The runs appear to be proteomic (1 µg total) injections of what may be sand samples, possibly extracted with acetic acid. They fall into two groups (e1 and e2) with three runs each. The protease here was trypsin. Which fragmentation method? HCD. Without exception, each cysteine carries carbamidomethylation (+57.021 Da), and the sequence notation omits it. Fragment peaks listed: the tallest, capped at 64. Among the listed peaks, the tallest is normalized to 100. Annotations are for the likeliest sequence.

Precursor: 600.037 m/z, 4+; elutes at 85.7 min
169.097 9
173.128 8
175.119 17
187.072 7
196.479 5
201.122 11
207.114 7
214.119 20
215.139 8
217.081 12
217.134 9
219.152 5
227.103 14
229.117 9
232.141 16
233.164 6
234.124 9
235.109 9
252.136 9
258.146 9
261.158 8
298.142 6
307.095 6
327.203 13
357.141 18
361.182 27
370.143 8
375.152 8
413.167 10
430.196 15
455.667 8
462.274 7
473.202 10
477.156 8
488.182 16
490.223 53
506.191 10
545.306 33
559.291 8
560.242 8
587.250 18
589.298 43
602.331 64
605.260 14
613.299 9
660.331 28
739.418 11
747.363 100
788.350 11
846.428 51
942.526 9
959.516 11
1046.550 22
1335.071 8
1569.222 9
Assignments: int. SI-CO (173.128), y_1 (175.119), int. AD (187.072), int. SI (201.122), int. SE (217.081), int. VE (229.117), y_2 (232.141), int. VSA (258.146), b_4-H2O (357.141), y_3 (361.182), b_4 (375.152), y_4-NH3 (473.202), b_5-H2O (488.182), y_4 (490.223), b_5 (506.191), y_11++ (559.291), b_6-H2O (587.250), y_5 (589.298), b_6 (605.260), y_6 (660.331), y_7 (747.363), y_8 (846.428), y_9 (959.516), y_10 (1046.550)
Likeliest peptide: SASEMVLADDNFASIVSAVEEGR
Certainty: very strong
Next best: none close
Modified residues: none | Chemical formula: C100H161N27O39S | Calculated monoisotopic mass: 2396.1166 Da | Matched intensity: 59% | Backbone bonds with an ion: 14 of 22 | Residues the ladder does not order: S1-E4, L7-F12